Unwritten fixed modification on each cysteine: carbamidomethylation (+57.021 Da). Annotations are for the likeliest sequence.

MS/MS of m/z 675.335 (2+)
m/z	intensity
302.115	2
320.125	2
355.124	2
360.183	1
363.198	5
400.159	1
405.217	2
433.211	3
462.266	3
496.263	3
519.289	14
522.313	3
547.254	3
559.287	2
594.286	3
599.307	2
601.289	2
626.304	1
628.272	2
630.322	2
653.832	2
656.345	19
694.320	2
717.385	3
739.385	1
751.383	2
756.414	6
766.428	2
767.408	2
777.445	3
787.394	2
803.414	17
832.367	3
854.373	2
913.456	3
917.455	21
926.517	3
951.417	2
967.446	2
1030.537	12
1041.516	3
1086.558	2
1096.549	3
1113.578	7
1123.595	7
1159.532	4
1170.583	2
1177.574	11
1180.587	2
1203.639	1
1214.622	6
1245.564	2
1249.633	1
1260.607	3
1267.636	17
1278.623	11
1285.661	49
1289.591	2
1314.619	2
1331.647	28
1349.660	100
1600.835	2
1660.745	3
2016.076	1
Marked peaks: 363.198 -> y3, 462.266 -> y4, 519.289 -> y5, 656.345 -> y6, 803.414 -> y7, 917.455 -> y8, 1030.537 -> y9, 1177.574 -> y10, 1278.623 -> y11, 320.125 -> b3, 433.211 -> b4, 547.254 -> b5, 694.320 -> b6, 1113.578 -> y10-CH4SO, 1214.622 -> y11-CH4SO, 1260.607 -> y11-H2O, 302.115 -> b3-H2O, 630.322 -> b6-CH4SO, 405.217 -> a4, 1349.660 -> parent
Possible identities:
1) ATM(+15.99)LNFHGVSTR (0.99)
Modifications: oxidation on M3 | Formula: C57H92N18O18S | Bonds covered: 9 of 11 | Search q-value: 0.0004 | Precursor neutral mass: 1348.655 Da | Termini: one end was not made by the enzyme

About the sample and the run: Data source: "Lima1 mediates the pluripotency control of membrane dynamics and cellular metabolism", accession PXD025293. The sample was sourced from Mus musculus. Recorded for this sample: treatment: proximity-dependent biotinylation of Lima1 interactors; extract: anti-biotin antibody enrichment of biotinylated peptides. Digested with trypsin. Instrument: timsTOF Pro. Where isotope peaks gave a fragment's charge, it was converted to its singly charged m/z.